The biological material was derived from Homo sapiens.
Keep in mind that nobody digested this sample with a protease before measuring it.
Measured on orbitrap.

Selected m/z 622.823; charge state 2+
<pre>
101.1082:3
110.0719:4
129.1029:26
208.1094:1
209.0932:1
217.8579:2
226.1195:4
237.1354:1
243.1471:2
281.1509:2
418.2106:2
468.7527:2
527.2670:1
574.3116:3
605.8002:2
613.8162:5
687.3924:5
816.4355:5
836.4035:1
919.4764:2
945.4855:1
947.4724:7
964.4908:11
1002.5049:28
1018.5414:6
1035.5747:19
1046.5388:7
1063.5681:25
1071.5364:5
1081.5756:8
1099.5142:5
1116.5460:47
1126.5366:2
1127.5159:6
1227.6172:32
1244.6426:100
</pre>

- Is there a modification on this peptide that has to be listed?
  No, none to report.

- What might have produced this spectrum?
  KNGEEIRHVY [99%]

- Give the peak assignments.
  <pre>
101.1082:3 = a1
110.0719:4 = immonium H
129.1029:26 = n/a
208.1094:1 = n/a
209.0932:1 = n/a
217.8579:2 = n/a
226.1195:4 = b2-NH3
237.1354:1 = int(HV)
243.1471:2 = b2
281.1509:2 = y2
418.2106:2 = y3
468.7527:2 = n/a
527.2670:1 = n/a
574.3116:3 = y4
605.8002:2 = n/a
613.8162:5 = precursor-H2O++
687.3924:5 = y5
816.4355:5 = y6
836.4035:1 = n/a
919.4764:2 = n/a
945.4855:1 = y7
947.4724:7 = b8-NH3
964.4908:11 = b8
1002.5049:28 = y8
1018.5414:6 = n/a
1035.5747:19 = a9
1046.5388:7 = b9-NH3
1063.5681:25 = b9
1071.5364:5 = n/a
1081.5756:8 = n/a
1099.5142:5 = y9-NH3
1116.5460:47 = y9
1126.5366:2 = n/a
1127.5159:6 = n/a
1227.6172:32 = n/a
1244.6426:100 = precursor
</pre>

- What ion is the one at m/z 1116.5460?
  The m/z 1116.5460 peak is y9, meaning the last 9 residues (NGEEIRHVY), charge 1+.

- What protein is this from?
  U3 small nucleolar RNA-associated protein 25 homolog (UTP25, Q68CQ4), residues 301 to 310.